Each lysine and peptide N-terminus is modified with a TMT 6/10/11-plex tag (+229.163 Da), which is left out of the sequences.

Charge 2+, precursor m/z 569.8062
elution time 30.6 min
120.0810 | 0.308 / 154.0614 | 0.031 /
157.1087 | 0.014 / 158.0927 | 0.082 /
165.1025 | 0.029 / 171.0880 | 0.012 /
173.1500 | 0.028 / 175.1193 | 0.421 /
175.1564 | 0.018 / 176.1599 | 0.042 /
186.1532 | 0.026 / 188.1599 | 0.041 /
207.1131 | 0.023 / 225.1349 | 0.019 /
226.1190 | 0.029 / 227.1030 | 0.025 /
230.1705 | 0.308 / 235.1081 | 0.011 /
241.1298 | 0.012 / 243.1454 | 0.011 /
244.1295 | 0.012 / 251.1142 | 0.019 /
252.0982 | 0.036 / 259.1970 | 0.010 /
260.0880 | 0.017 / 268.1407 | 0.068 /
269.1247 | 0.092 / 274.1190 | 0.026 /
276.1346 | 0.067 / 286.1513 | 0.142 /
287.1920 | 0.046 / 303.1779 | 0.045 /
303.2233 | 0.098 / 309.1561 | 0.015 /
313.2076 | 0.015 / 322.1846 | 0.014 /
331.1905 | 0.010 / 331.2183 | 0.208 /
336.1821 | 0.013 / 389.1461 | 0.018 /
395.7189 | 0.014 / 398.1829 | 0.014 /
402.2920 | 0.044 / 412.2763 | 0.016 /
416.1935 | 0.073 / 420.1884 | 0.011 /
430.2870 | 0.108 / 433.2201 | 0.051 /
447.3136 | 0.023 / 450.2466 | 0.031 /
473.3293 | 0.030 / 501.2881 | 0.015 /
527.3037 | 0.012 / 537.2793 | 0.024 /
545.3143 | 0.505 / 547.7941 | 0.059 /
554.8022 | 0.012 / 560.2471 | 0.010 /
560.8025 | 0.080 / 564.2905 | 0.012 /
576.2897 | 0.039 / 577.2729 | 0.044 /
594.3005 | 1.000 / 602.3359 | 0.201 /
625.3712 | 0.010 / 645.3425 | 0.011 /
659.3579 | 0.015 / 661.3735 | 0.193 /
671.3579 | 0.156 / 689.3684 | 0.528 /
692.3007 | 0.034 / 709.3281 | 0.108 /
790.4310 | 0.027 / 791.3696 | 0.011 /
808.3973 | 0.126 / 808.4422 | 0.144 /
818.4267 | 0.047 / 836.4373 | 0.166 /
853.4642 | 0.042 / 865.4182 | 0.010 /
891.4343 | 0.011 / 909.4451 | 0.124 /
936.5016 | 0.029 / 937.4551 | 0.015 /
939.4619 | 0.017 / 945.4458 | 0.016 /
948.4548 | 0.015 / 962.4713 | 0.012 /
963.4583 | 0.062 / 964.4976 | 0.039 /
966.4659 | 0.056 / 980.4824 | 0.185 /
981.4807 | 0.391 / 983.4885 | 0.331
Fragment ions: imm. F = 120.0810, y1-H2O = 157.1087, y1-NH3 = 158.0927, y1 = 175.1193, int SF-CO = 207.1131, whole tag = 230.1705, int SF = 235.1081, int DGS = 260.0880, int FQ = 276.1346, y2-NH3 = 286.1513, y2 = 303.1779, a1 = 303.2233, b1 = 331.2183, a2 = 402.2920, b2-H2O = 412.2763, int GSFQ = 420.1884, b2 = 430.2870, y3-NH3 = 433.2201, y3 = 450.2466, b3-H2O = 527.3037, y4 = 537.2793, b3 = 545.3143, precursor-H2O++ = 560.8025, y5-H2O = 576.2897, y5-NH3 = 577.2729, y5 = 594.3005, b4 = 602.3359, a5 = 661.3735, b5-H2O = 671.3579, b5 = 689.3684, y6-NH3 = 692.3007, y6 = 709.3281, y7-NH3 = 791.3696, y7 = 808.3973, a6 = 808.4422, b6-H2O = 818.4267, b6 = 836.4373, a7 = 936.5016, b7 = 964.4976
Best match: TVDGSFQR
ID confidence: 99%
Other candidates: none in contention
Mods: only the fixed ones; Calculated mass: 1137.5981 Da; Intensity explained: 70%; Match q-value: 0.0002; Observed mass: 1137.598 Da; Residues whose order the peaks leave open: none

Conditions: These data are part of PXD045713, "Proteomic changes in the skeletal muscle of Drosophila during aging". The analysed material came from Drosophila melanogaster. Sample details: run type: fraction series; strain: w1118; material: thorax (skeletal muscle), male; mixed conditions: age 1 week and 8 weeks; fraction: 11. Digestion protease: trypsin. Fragmentation was carried out by HCD, with Orbitrap Fusion as the instrument.